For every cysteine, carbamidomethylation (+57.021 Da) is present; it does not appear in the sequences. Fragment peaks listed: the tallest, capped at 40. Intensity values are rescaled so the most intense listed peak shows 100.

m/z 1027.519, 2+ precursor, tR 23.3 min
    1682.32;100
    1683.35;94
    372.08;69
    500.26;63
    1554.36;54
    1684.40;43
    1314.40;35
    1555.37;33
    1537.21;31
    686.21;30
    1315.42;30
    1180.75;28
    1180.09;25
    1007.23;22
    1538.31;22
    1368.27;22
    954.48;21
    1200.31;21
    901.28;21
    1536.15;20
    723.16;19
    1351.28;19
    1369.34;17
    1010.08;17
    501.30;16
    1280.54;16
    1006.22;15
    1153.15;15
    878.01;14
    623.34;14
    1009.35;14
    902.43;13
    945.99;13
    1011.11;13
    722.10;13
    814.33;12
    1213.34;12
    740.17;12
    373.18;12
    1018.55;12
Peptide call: EAVNNLVNGIESGAWKPGAQ (0.90)
Elemental formula: C89H140N26O30 | Bond coverage: 8 of 19 | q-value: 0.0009 | Observed mass: 2053.023 Da
Assignments:
ion	m/z
y4	372.08
y4 13C	373.18
y5	500.26
y5 13C	501.30
y6	686.21
b7-H2O	722.10
b7-NH3	723.16
b7	740.17
y8	814.33
y17++	878.01
y9	901.28
y9 13C	902.43
b10-H2O	1006.22
b10-NH3	1007.23
p-H2O++	1018.55
b11	1153.15
y12	1200.31
b13-NH3	1280.54
y13	1314.40
y13 13C	1315.42
b14	1368.27
b14 13C	1369.34
b15	1554.36
b15 13C	1555.37

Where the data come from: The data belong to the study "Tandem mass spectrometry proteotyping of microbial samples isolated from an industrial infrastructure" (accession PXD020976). The peptides come from proteins digested with trypsin. Acquired on LTQ Orbitrap. Fragments were measured at unit resolution, so match them within 0.5 m/z.